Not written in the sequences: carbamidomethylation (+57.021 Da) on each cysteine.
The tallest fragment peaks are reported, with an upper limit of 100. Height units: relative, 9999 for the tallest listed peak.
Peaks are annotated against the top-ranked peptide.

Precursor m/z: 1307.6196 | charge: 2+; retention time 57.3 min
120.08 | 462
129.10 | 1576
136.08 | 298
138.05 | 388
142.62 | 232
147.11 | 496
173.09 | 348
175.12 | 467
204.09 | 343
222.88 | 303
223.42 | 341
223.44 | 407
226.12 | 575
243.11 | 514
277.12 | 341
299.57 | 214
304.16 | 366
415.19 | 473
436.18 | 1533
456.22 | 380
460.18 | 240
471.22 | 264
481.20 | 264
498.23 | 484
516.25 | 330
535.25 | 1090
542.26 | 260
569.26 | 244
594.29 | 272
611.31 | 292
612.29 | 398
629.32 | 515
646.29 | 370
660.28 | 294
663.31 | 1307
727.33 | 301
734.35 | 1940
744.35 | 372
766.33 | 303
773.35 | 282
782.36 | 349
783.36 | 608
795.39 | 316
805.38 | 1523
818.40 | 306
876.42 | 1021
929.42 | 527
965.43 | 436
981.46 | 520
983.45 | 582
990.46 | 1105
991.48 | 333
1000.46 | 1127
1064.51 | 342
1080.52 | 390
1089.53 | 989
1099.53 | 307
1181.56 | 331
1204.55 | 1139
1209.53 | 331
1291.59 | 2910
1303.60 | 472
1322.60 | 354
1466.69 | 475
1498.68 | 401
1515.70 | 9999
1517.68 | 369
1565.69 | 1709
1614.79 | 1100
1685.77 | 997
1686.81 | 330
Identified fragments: {"y(1) +K": 147.11, "y(3) +CE": 436.18, "y(4) +V": 535.25, "y(5) +Q": 663.31, "y(6) +A": 734.35, "y(7) +A": 805.38, "y(8) +A": 876.42, "y(9) +N": 990.46, "y(10) +V": 1089.53, "y(11) +D": 1204.55, "y(14) +PDV": 1515.70, "b(2) +TA": 173.09, "b(4) +NQ": 415.19, "b(6) +TL": 629.32, "b(7) +D": 744.35, "b(9) +GQ": 929.42, "b(10) +A": 1000.46, "b(11) +V": 1099.53, "y(1)-H2O": 129.10, "y(5)-NH3": 646.29, "y(14)-NH3": 1498.68, "b(5)-H2O": 498.23, "b(6)-H2O": 611.31, "b(6)-NH3": 612.29, "b(7)-NH3": 727.33, "b(8)-H2O": 783.36, "internal NQ": 243.11}
First choice: TANQTLDGQAVPDVDVNAAAQVCEK - 99%
Molecular formula: C107H176N32O42S
Bonds covered: 17 of 24
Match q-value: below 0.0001
Taxon: Mus musculus
Residues whose order the peaks leave open: T1-A2, N3-Q4, T5-L6, G8-Q9, P12-V14, C23-E24

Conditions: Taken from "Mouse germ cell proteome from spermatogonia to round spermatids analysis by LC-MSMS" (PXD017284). The sample derives from Mus musculus. Recorded for this sample: material: male germ cells; time: round spermatids; fraction: fraction 1. The digest was prepared with trypsin. For these measurements the instrument was Q Exactive HF and fragmentation was done by HCD.